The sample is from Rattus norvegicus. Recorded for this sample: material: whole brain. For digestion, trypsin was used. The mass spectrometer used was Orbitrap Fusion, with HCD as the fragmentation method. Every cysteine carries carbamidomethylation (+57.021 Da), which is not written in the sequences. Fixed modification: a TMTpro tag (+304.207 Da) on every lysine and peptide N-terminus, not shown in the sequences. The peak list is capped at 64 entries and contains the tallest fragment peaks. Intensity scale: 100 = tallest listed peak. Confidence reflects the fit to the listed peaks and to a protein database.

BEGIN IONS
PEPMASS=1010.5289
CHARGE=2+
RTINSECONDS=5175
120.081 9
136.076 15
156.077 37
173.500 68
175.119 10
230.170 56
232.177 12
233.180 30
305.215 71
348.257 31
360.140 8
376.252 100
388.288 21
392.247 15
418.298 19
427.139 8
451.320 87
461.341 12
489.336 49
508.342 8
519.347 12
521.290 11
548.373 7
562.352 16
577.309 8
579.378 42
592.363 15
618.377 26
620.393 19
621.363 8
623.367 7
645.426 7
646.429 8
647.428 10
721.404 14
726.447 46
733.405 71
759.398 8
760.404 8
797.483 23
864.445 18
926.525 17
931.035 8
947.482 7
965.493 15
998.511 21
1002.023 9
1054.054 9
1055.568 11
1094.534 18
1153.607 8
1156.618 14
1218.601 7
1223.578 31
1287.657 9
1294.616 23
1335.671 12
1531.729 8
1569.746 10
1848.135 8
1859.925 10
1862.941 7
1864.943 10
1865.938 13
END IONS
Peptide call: AIEDMTEEAFQK (99%)
Modifications: only the fixed ones
Elemental formula: C76[13C]14H144N16[15N]4O29S
Theoretical neutral mass: 2019.0480 Da
Explained intensity: 59%
Bonds covered: 11 of 11
Taxon: Rattus norvegicus
Measured neutral mass: 2019.043 Da
Identified fragments:
- 451.320: y1
- 579.378: y2
- 726.447: y3
- 797.483: y4
- 926.525: y5
- 1055.568: y6
- 1156.618: y7
- 1287.657: y8
- 1531.729: y10
- 376.252: b1
- 489.336: b2
- 618.377: b3
- 733.405: b4
- 864.445: b5
- 965.493: b6
- 1094.534: b7
- 1223.578: b8
- 1294.616: b9
- 1569.746: b11
- 562.352: y2-17
- 947.482: b6-18
- 348.257: a1
- 461.341: a2
- 1002.023: parent-17^2
- 360.140: int TEE
- 120.081: Imm-F
- 305.215: whole tag